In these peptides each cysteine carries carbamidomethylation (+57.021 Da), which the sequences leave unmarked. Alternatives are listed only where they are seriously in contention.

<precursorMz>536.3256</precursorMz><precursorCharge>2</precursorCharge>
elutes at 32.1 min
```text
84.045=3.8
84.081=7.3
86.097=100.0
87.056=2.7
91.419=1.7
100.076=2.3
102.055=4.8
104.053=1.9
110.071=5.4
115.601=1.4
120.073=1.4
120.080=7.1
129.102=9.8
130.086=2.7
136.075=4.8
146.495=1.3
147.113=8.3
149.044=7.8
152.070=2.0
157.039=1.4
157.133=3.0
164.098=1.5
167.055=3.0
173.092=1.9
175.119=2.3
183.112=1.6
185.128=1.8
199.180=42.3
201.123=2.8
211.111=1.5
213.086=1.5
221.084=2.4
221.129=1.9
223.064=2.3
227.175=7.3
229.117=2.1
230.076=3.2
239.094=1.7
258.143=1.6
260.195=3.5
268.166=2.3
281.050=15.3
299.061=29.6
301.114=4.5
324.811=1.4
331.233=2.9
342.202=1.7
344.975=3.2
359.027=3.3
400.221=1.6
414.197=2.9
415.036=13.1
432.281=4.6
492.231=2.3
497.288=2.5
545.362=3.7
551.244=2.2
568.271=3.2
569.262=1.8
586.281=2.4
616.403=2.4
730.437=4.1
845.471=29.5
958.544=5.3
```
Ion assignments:
| m/z | ion |
|---|---|
| 84.08 | K-NH3 immonium |
| 86.10 | L/I immonium |
| 87.06 | N immonium |
| 129.10 | y1-H2O |
| 130.09 | y1-NH3 |
| 147.11 | y1 |
| 157.13 | int. AL-CO |
| 173.09 | int. TA |
| 185.13 | int. AL |
| 199.18 | a2 |
| 201.12 | int. ID-CO |
| 227.18 | b2 |
| 229.12 | int. ID |
| 230.08 | int. DN |
| 260.20 | y2 |
| 301.11 | int. DNA |
| 331.23 | y3 |
| 342.20 | b3 |
| 400.22 | int. NALT |
| 414.20 | int. IDNA |
| 432.28 | y4 |
| 545.36 | y5 |
| 616.40 | y6 |
| 730.44 | y7 |
| 845.47 | y8 |
| 958.54 | y9 |
Best match: LIDNALTAIK, probability 99%
Molecular formula: C48H86N12O15; Calculated monoisotopic mass: 1070.6336 Da; Precursor mass error: +2.9 ppm; Explained intensity: 63%; Cleavages seen: 9 of 9; Neutral mass: 1070.637 Da

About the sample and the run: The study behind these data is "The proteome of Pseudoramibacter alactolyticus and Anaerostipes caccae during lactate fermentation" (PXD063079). Species listed for the study: Anaerostipes caccae and Pseudoramibacter alactolyticus. Peptides were generated by digestion with trypsin. Fragmentation was carried out by HCD, with Q Exactive as the instrument.